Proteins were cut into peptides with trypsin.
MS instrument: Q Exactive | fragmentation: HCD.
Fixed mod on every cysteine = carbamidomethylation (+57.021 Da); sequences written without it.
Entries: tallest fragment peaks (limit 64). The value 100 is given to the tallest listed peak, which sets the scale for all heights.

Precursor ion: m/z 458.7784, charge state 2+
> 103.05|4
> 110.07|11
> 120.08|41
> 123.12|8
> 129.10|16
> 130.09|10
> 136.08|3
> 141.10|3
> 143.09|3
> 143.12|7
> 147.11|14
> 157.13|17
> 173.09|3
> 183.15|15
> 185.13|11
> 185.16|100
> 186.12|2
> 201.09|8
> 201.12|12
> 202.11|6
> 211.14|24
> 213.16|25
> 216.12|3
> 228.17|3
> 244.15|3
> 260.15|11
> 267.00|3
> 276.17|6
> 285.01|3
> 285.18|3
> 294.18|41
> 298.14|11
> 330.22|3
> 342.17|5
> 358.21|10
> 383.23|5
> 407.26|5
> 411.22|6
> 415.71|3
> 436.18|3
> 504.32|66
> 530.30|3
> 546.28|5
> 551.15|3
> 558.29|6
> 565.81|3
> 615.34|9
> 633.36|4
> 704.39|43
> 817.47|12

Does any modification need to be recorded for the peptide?
Nope.

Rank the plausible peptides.
- VLAEPLFK | 99%

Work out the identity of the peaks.
120.08 -> Imm-F, 129.10 -> y1-H2O, 130.09 -> y1-NH3, 147.11 -> y1, 157.13 -> int(LA-CO), 173.09 -> int(AE-CO), 183.15 -> int(PL-CO), 185.13 -> int(LA), 185.16 -> a2, 201.09 -> int(AE), 211.14 -> int(PL), 213.16 -> b2, 276.17 -> y2-H2O, 294.18 -> y2, 298.14 -> int(AEP), 358.21 -> int(PLF), 407.26 -> y3, 411.22 -> int(LAEP), 504.32 -> y4, 615.34 -> y5-H2O, 633.36 -> y5, 704.39 -> y6, 817.47 -> y7

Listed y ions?
y1, y2, y3, y4, y5, y6 and y7.

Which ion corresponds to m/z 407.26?
The signal at m/z 407.26 is annotated y3: the last 3 residues (LFK), charge 1+.

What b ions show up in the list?
b2.